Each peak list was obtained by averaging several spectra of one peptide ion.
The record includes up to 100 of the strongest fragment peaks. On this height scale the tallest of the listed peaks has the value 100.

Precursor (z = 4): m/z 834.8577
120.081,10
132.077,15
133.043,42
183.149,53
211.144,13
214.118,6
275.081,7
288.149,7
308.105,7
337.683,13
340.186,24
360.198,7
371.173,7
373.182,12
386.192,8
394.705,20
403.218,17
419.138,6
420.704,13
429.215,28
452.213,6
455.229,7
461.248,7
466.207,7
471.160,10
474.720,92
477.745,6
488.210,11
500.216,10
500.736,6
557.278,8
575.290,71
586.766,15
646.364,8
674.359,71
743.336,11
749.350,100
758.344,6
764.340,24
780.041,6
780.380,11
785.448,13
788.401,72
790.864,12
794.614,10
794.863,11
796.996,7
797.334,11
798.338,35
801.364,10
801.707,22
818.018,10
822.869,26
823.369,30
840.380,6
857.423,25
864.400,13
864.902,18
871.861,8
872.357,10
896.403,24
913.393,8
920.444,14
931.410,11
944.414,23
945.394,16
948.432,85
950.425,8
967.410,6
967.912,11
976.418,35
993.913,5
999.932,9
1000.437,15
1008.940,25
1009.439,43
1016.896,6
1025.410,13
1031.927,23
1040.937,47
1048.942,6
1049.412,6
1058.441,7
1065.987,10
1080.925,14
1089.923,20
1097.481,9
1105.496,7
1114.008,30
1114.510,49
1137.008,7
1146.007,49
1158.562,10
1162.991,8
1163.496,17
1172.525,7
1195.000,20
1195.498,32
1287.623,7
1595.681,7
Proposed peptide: [iTRAQ4plex]-TNTNVNC[Carbamidomethyl]PIEC[Carbamidomethyl]FM[Oxidation]PLDVQADRDDS[Phospho]RE
Certainty: 0.99
Next best: none close
Modified residues: an iTRAQ 4-plex tag on the N-terminus, carbamidomethylation on C7, carbamidomethylation on C11, oxidation on M13 and phosphorylation on S24
Bond coverage: 13 of 25
Source protein: Fibronectin (Fn1, P11276)
Location: 2452-2477
Protein's organism: Mus musculus
Order taken from the database: T1-N2, P8-I9, L15-D23, S24-E26
Annotation: 749.350 [y13-98^2], 948.432 [b7], 788.401 [b6], 674.359 [b5], 575.290 [b4], 183.149 [internal PI-28], 1146.007 [y19-98^2], 1040.937 [y17-98^2], 133.043 [immonium C(cam)], 976.418 [y16-98^2], 798.338 [y13^2], 1195.498 [y19^2 iso1], 823.369 [y14-98^2 iso1], 429.215 [internal NTNV], 822.869 [y14-98^2], 340.186 [internal PIE], 896.403 [y15-98^2], 1195.000 [y19^2], 1089.923 [y17^2], 1163.496 [y19-64^2 iso1], 945.394 [y15^2], 586.766 [y10-98^2], 1080.925 [y17-18^2], 920.444 [a7], 211.144 [internal PI], 1025.410 [y16^2], 373.182 [y3-98], 931.410 [b7-17], 488.210 [y4-98], 797.334 [y19^3 iso1], 500.216 [y12^3], 872.357 [y14^2 iso1], 471.160 [y3], 1158.562 [b9], 120.081 [immonium F], 1097.481 [y18-98^2], 557.278 [b4-18], 871.861 [y14^2], 1162.991 [y19-64^2], 646.364 [a5], 913.393 [y15-64^2], 1172.525 [y10-98], 371.173 [internal C[Carbamidomethyl]PI], 275.081 [internal NC[Carbamidomethyl]], 1595.681 [y13], 796.996 [y19^3], 1287.623 [b10], 461.248 [b3], 308.105 [internal C[Carbamidomethyl]F], 360.198 [b2], 214.118 [internal NV], 1016.896 [y16-17^2]

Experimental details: The sample was obtained from Mus musculus. MS2 fragmentation method: HCD.